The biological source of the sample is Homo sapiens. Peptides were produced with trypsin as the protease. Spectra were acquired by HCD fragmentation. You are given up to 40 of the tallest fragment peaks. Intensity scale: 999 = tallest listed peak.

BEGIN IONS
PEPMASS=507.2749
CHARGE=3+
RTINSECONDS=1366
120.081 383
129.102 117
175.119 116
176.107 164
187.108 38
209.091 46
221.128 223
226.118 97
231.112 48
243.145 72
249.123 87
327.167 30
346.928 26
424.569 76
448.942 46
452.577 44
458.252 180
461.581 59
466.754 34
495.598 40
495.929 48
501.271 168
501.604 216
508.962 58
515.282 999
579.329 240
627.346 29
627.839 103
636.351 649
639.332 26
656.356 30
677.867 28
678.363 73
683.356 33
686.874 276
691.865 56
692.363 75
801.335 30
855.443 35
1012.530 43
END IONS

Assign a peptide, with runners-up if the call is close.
{"FTNKPYLTSHRR": 0.99}

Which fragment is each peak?
- immonium F, 120.081
- y1, 175.119
- a2, 221.128
- b2-H2O, 231.112
- NK internal, 243.145
- b2, 249.123
- y10+++, 424.569
- y11+++, 458.252
- y7++, 466.754
- prec-H2O+++, 501.271
- prec-NH3+++, 501.604
- y8++, 515.282
- y9++, 579.329
- y10-H2O++, 627.346
- y10-NH3++, 627.839
- y10++, 636.351
- y5-NH3, 639.332
- y5, 656.356
- y11-H2O++, 677.867
- y11-NH3++, 678.363
- y11++, 686.874
- y8-NH3, 1012.530